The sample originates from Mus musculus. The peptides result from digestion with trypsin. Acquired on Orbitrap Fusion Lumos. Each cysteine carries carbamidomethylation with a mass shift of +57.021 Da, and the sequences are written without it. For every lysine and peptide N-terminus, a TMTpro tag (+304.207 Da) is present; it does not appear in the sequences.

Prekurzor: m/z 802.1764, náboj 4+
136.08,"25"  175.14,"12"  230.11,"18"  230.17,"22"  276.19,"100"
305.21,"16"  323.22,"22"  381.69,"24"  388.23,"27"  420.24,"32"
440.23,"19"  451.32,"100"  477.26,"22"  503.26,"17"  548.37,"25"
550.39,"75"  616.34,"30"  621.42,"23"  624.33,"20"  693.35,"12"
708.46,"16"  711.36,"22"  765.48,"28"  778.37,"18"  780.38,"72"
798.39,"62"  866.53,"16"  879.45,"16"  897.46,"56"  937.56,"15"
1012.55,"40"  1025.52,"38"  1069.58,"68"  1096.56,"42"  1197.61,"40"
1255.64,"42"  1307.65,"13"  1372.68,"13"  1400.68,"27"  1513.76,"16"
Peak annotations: 451.32 [y1], 550.39 [y2], 621.42 [y3], 708.46 [y4], 765.48 [y5], 866.53 [y6], 937.56 [y7], 420.24 [b1], 477.26 [b2], 624.33 [b3], 711.36 [b4], 798.39 [b5], 897.46 [b6], 1025.52 [b7], 1096.56 [b8], 1197.61 [b9], 693.35 [b4-18], 780.38 [b5-18], 879.45 [b6-18], 1307.65 [b10-18], 230.11 [internal TQ], 305.21 [cleaved tag]
Peptide: N[Deamidated]GFSSVQATQLQTTQSVEGATGSAVK - 99%
PTMs: deamidation on N1
Chemical formula: C124[13C]14H227N33[15N]4O49
Theoretical neutral mass: 3204.6759 Da
Neutral mass: 3204.676 Da
Residues the ladder does not order: Q10-G19